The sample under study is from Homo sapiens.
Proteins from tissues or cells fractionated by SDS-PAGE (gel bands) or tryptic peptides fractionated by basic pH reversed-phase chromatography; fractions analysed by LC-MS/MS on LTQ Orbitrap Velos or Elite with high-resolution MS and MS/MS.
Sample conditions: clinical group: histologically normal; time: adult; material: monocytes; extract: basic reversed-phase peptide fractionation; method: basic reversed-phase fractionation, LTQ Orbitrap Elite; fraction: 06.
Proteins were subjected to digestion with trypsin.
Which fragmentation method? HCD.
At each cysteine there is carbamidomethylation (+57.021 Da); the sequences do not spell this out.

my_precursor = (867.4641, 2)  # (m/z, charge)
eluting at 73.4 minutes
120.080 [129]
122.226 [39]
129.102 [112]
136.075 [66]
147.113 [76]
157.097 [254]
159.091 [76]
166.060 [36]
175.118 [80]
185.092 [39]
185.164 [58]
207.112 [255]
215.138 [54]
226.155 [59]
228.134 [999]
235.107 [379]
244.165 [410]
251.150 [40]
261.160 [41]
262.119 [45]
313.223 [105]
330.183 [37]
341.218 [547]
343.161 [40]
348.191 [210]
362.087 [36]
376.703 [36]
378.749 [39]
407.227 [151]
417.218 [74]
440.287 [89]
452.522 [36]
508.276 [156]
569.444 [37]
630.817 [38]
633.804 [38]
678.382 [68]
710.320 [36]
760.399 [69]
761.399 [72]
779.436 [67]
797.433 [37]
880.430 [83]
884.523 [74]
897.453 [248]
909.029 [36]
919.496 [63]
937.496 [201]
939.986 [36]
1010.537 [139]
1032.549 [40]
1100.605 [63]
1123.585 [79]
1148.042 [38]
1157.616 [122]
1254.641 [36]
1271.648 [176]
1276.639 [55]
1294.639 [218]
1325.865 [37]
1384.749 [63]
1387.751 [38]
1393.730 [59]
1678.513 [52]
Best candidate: [+43.0058]-LALVGNWGTTGLTYPK
Match probability: 99%
Chemical formula: C80H124N20O23
Calculated monoisotopic mass: 1732.9148 Da
Precursor mass error: -0.7 ppm
Protein: Dysferlin (DYSF, O75923)
Location: 888-903
Order not shown by the fragments: G5-N6, G8-T9, G11-L12
Annotation:
- b2, 228.13
- b3, 341.22
- y2, 244.17
- b1, 157.10
- y12, 1294.64
- y9, 937.50
- y4, 508.28
- y3, 407.23
- a1, 129.10
- a3, 313.22
- b4, 440.29
- y10, 1123.59
- Imm-W, 159.09
- y1, 147.11
- y6, 678.38
- y7, 779.44
- Imm-Y, 136.08
- y9-H2O, 919.50
- y2-H2O, 226.16
- y12-H2O, 1276.64
- internal-LT, 215.14
- b7, 797.43